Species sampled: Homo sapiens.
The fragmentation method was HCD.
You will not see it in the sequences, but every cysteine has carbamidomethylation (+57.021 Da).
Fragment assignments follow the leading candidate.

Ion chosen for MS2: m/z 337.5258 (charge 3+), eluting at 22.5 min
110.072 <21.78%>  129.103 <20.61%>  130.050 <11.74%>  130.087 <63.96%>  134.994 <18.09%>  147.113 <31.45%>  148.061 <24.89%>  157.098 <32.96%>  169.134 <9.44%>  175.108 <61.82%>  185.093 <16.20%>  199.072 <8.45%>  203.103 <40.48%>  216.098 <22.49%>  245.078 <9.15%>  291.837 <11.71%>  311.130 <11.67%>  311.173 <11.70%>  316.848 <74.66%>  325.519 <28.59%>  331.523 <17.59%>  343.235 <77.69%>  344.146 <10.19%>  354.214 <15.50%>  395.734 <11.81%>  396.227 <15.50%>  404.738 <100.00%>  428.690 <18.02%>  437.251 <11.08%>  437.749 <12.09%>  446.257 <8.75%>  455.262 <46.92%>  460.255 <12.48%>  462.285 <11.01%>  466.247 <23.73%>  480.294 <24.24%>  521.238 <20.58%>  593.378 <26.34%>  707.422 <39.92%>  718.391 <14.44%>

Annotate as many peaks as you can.
147.113: y1; 343.235: y3; 480.294: y4; 593.378: y5; 707.422: y6; 354.214: y6^2; 404.738: y7^2; 455.262: y8^2; 203.103: b2; 129.103: y1-18; 130.087: y1-17; 462.285: y4-18; 395.734: y7-18^2; 396.227: y7-17^2; 446.257: y8-18^2; 185.093: b2-18; 175.108: a2; 331.523: prec-18^3; 216.098: internal TN; 110.072: immonium H

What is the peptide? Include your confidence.
* TTTNLHPVK [99%]

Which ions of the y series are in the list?
y1, y3, y4, y5, y6, y7 and y8.

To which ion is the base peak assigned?
m/z 404.738 is identified as y7^2, representing the last 7 residues (TNLHPVK), charge 2+.